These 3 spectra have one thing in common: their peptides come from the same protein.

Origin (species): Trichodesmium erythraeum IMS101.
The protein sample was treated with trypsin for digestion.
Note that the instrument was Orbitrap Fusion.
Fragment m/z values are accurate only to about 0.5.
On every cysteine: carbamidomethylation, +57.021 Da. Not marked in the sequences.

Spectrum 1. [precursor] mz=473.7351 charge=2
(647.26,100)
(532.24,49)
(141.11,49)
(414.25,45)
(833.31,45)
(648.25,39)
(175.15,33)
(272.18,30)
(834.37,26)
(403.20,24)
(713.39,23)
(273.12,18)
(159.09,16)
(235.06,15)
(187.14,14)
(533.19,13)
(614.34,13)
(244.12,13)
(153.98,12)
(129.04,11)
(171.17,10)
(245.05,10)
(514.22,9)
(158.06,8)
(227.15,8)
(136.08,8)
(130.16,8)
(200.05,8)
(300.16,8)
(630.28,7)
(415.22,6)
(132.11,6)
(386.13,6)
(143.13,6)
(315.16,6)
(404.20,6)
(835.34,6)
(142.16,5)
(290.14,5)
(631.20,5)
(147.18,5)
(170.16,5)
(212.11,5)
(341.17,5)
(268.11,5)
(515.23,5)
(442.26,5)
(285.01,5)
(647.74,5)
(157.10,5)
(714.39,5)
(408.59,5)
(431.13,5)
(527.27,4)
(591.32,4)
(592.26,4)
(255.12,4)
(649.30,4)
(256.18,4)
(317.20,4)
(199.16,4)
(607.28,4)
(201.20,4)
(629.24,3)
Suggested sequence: LWDEIDR, 99%
Assigned peaks: y1-H2O at 157.10; y1-NH3 at 158.06; imm W at 159.09; y1 at 175.15; a2 at 272.18; y2 at 290.14; b2 at 300.16; y3-NH3 at 386.13; y3 at 403.20; y3 isotope at 404.20; b3 at 415.22; y4-H2O at 514.22; y4 at 532.24; y4 isotope at 533.19; y5-NH3 at 630.28; y5 at 647.26; y6 at 833.31; y6 isotope at 834.37

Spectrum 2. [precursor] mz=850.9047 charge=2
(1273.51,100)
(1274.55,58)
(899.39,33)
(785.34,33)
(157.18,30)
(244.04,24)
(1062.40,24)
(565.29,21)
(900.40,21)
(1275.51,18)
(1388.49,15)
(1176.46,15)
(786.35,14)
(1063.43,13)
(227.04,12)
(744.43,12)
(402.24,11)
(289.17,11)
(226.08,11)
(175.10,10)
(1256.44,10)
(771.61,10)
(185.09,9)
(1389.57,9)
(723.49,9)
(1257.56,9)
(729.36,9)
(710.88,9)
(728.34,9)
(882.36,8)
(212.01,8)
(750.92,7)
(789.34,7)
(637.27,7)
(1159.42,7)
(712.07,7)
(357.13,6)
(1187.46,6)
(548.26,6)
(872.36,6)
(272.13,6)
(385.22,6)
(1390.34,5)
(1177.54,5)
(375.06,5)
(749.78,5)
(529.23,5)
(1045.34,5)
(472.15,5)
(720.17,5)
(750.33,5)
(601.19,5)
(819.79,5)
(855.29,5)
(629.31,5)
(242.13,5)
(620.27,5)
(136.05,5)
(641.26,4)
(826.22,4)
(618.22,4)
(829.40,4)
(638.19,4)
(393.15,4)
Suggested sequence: AIQDPNYNGYYINR, 99%
Assigned peaks: imm Y at 136.05; a2 at 157.18; y1 at 175.10; b2 at 185.09; y2-NH3 at 272.13; y2 at 289.17; y3-NH3 at 385.22; y3 at 402.24; y4-NH3 at 548.26; y4 at 565.29; y10++ at 637.27; y5 at 728.34; y12-H2O++ at 749.78; y6 at 785.34; y6 isotope at 786.35; y7-NH3 at 882.36; y7 at 899.39; y7 isotope at 900.40; y8-NH3 at 1045.34; y8 at 1062.40; y8 isotope at 1063.43; y9-NH3 at 1159.42; y9 at 1176.46; y9 isotope at 1177.54; y10-NH3 at 1256.44; y10-NH3 isotope at 1257.56; y10 at 1273.51; y10 isotope at 1274.55; y11 at 1388.49; y11 isotope at 1389.57

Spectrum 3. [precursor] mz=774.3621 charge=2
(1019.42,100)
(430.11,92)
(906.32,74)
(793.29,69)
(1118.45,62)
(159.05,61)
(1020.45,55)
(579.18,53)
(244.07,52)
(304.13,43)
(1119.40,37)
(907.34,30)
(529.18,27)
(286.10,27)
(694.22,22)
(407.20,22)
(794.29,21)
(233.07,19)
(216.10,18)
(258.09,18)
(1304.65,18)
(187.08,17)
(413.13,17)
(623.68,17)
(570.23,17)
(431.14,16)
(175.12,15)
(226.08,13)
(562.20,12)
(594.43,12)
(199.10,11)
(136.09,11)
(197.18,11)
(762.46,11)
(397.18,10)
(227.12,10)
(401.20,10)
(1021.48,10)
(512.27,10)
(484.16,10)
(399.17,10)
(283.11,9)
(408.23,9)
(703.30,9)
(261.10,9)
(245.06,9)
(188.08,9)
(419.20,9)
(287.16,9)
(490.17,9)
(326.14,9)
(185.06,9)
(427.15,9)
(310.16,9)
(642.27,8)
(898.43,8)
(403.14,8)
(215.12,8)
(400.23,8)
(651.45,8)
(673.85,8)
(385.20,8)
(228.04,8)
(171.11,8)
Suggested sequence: NEWVLIVDCDER, 99%
Assigned peaks: imm W at 159.05; y1 at 175.12; a2 at 216.10; b2-H2O at 226.08; b2 at 244.07; y2-H2O at 286.10; y2 at 304.13; y6++ at 397.18; y3-H2O at 401.20; b3-NH3 at 413.13; y3 at 419.20; b3 at 430.11; b3 isotope at 431.14; b4-NH3 at 512.27; b4 at 529.18; y4-NH3 at 562.20; y4 at 579.18; b5 at 642.27; y5 at 694.22; y6 at 793.29; y6 isotope at 794.29; y7 at 906.32; y7 isotope at 907.34; y8 at 1019.42; y8 isotope at 1020.45; y9 at 1118.45; y9 isotope at 1119.40; y10 at 1304.65

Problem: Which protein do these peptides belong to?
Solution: Glycosyl transferase, family 2 (Tery_3434, Q10YZ7).

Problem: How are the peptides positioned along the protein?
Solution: NEWVLIVDCDER (80-91), LWDEIDR (96-102), AIQDPNYNGYYINR (103-116).

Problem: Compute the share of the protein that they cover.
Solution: The coverage comes to 33 of 309 residues, or 11%.